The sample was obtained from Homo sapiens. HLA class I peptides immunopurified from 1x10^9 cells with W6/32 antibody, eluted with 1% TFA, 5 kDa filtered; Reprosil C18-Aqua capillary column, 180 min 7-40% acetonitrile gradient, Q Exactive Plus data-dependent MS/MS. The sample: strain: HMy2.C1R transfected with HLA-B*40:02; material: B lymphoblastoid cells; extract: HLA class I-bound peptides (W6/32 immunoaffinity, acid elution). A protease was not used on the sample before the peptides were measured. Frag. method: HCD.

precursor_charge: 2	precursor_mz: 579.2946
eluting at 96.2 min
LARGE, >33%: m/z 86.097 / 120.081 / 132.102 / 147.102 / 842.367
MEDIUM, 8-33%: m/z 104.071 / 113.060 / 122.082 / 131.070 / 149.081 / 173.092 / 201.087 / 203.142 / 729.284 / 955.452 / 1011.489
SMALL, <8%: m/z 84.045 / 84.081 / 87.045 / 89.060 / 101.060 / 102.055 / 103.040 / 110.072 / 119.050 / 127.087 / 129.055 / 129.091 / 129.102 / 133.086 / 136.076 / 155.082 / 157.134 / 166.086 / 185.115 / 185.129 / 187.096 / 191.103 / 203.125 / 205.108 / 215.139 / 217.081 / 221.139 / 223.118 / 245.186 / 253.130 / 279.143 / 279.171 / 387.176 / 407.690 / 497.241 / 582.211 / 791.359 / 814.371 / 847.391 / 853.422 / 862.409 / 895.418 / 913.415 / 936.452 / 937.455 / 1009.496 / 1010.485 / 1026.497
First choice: AEHEDFLLAL
Probability: 99%
Mods: none
Calculated mass: 1156.5764 Da
Precursor mass error: -1.5 ppm
Bonds covered: 6 of 9
Source protein: E3 ubiquitin-protein ligase RNF216 (RNF216, Q9NWF9)
Observed mass: 1156.575 Da
Labelled peaks: 132.10 = y1+ | 203.14 = y2+ | 201.09 = b2+ | 582.21 = b5+ | 729.28 = b6+ | 842.37 = b7+ | 955.45 = b8+ | 1026.50 = b9+ | 185.13 = y2-H2O+ | 173.09 = a2+ | 814.37 = a7+ | 84.05 = imm. E-H2O | 86.10 = imm. L/I | 102.06 = imm. E | 110.07 = imm. H | 120.08 = imm. F